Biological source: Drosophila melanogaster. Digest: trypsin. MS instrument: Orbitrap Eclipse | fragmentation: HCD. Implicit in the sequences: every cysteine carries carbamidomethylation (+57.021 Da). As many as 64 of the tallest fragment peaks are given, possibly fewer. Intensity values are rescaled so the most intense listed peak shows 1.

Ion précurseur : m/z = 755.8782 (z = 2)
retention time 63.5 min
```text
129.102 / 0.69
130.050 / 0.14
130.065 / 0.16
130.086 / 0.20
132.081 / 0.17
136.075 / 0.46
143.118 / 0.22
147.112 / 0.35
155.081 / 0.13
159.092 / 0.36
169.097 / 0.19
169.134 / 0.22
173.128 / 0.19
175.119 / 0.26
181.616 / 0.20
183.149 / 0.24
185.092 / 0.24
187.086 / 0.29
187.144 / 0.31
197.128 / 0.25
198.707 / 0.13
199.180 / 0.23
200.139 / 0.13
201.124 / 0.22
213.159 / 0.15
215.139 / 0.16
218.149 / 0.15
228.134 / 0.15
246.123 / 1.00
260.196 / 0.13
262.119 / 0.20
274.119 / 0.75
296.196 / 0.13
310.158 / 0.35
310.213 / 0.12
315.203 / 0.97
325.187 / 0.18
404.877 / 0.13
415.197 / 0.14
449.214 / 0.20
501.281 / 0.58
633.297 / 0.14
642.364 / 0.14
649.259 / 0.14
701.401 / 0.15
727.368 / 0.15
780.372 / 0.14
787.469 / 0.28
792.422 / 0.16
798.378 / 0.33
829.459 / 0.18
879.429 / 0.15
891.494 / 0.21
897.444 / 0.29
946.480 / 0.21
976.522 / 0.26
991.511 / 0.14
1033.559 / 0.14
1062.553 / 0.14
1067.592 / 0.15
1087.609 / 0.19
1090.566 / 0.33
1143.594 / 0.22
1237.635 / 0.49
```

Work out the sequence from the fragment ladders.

Given a precursor m/z of 755.8782 and a charge of 2+, the neutral mass equals 1509.742 Da.

y-ion ladder, read starting at the C-terminus, from H2O plus a proton (19.018):
y1 147.112: +128.094 = K
y2 218.149: +71.037 = A
y3 315.203: +97.054 = P
y4 501.281: +186.078 = W
y6 701.401: +200.120 = a gap, perhaps L/I + S, or T + V
y7 829.459: +128.058 = Q
y8 976.522: +147.063 = F
y9 1090.566: +114.044 = N
y10 1237.635: +147.069 = F
Between the last y ion and the whole peptide (MH+): 273.11 = a gap, perhaps C(+57.02) + L/I, or S + W

So far the sequence reads (273.11 Da)FNFQ(200.120 Da)WPAK, with masses in place of the unread parts.

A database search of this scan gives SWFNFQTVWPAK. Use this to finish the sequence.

273.11 Da is SW, whose residues add up to 273.111.
200.120 Da is TV, whose residues add up to 200.116.
Calculated mass 1509.740 Da; observed 1509.742 Da.

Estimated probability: 0.99
Fragment ions: 129.102 -> y1-H2O; 130.086 -> y1-NH3; 147.112 -> y1; 159.092 -> imm(W); 200.139 -> y2-H2O; 201.124 -> y2-NH3; 218.149 -> y2; 246.123 -> a2; 274.119 -> b2; 315.203 -> y3; 501.281 -> y4; 701.401 -> y6; 829.459 -> y7; 976.522 -> y8; 1090.566 -> y9; 1237.635 -> y10